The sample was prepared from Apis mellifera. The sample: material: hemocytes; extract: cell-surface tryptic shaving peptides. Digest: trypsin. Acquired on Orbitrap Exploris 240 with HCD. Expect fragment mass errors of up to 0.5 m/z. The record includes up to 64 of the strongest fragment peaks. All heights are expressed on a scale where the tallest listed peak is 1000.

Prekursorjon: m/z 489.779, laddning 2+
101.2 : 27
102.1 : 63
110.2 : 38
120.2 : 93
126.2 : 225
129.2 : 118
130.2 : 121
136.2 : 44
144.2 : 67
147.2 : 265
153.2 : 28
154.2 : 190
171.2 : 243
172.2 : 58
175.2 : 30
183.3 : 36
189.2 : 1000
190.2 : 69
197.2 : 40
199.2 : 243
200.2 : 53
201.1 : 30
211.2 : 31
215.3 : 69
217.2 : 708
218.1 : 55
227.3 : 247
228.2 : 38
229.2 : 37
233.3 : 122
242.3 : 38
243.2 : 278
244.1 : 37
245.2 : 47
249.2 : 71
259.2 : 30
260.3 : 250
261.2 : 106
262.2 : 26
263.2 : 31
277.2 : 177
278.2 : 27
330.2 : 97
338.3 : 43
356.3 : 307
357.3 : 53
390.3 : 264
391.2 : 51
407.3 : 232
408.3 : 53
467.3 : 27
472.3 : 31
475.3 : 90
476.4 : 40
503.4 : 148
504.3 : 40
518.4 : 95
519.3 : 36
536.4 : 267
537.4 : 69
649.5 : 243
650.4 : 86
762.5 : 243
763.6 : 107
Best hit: SELIEFIK
Confidence in the match: very strong, 99%
Lower-ranked matches: none
Chemical formula: C46H75N9O14 | Monoisotopic mass: 977.5433 Da | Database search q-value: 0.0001 | From protein: Electron transfer flavoprotein subunit alpha (551710, A0A7M7RA70) | Measured neutral mass: 977.543 Da | Stretches of unproven order: S1-E2
Annotation:
101.2 : 27 unknown
102.1 : 63 unknown
110.2 : 38 unknown
120.2 : 93 imm F
126.2 : 225 unknown
129.2 : 118 y_1-H2O+
130.2 : 121 y_1-NH3+
136.2 : 44 unknown
144.2 : 67 unknown
147.2 : 265 y_1+
153.2 : 28 unknown
154.2 : 190 unknown
171.2 : 243 unknown
172.2 : 58 unknown
175.2 : 30 unknown
183.3 : 36 unknown
189.2 : 1000 a_2+
190.2 : 69 unknown
197.2 : 40 unknown
199.2 : 243 b_2-H2O+
200.2 : 53 unknown
201.1 : 30 unknown
211.2 : 31 unknown
215.3 : 69 unknown
217.2 : 708 b_2+
218.1 : 55 unknown
227.3 : 247 unknown
228.2 : 38 unknown
229.2 : 37 unknown
233.3 : 122 unknown
242.3 : 38 y_2-H2O+
243.2 : 278 y_2-NH3+
244.1 : 37 unknown
245.2 : 47 unknown
249.2 : 71 unknown
259.2 : 30 unknown
260.3 : 250 y_2+
261.2 : 106 unknown
262.2 : 26 unknown
263.2 : 31 unknown
277.2 : 177 unknown
278.2 : 27 unknown
330.2 : 97 b_3+
338.3 : 43 unknown
356.3 : 307 unknown
357.3 : 53 unknown
390.3 : 264 y_3-NH3+
391.2 : 51 y_3-NH3+ M+1
407.3 : 232 y_3+
408.3 : 53 y_3+ M+1
467.3 : 27 unknown
472.3 : 31 unknown
475.3 : 90 unknown
476.4 : 40 unknown
503.4 : 148 unknown
504.3 : 40 unknown
518.4 : 95 y_4-H2O+
519.3 : 36 unknown
536.4 : 267 y_4+
537.4 : 69 y_4+ M+1
649.5 : 243 y_5+
650.4 : 86 y_5+ M+1
762.5 : 243 y_6+
763.6 : 107 y_6+ M+1